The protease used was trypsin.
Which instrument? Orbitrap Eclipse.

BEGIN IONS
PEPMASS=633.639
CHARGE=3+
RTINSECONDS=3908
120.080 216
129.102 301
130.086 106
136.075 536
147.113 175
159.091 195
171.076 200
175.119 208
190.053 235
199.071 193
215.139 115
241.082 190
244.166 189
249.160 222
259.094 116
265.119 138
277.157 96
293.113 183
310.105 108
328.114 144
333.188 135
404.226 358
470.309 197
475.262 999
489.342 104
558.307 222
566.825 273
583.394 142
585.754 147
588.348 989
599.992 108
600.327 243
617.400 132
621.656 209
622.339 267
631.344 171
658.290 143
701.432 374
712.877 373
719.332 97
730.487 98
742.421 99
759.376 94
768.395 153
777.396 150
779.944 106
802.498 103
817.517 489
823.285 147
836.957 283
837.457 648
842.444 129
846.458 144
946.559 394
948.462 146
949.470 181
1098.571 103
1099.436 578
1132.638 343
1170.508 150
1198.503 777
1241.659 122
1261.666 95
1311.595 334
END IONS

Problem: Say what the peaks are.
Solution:
m/z 136.075: imm. Y
m/z 817.517: y7
m/z 946.559: y8
m/z 712.877: y11^2
m/z 1132.638: y9
m/z 129.102: y1-H2O
m/z 566.825: y9^2
m/z 622.339: y10-H2O^2
m/z 558.307: y9-NH3^2
m/z 159.091: imm. W
m/z 199.071: b2-H2O
m/z 147.113: y1
m/z 631.344: y10^2
m/z 768.395: y12-H2O^2
m/z 777.396: y12^2
m/z 328.114: b3-H2O
m/z 617.400: y5
m/z 130.086: y1-NH3
m/z 489.342: y4
m/z 730.487: y6

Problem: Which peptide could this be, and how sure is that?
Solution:
- ESEEYEWESLQTLKK (confident)
Apparently also in the isolation window: YLEDHPGGDDVILAATGR, charge 3, m/z 633.65; its peaks: y1 175.119, b2 277.157, y3 333.188, y4 404.226, y5 475.262, y6 588.348, y7 701.432, b10 1099.436, b11 1198.503, y13 1241.659, b12 1311.595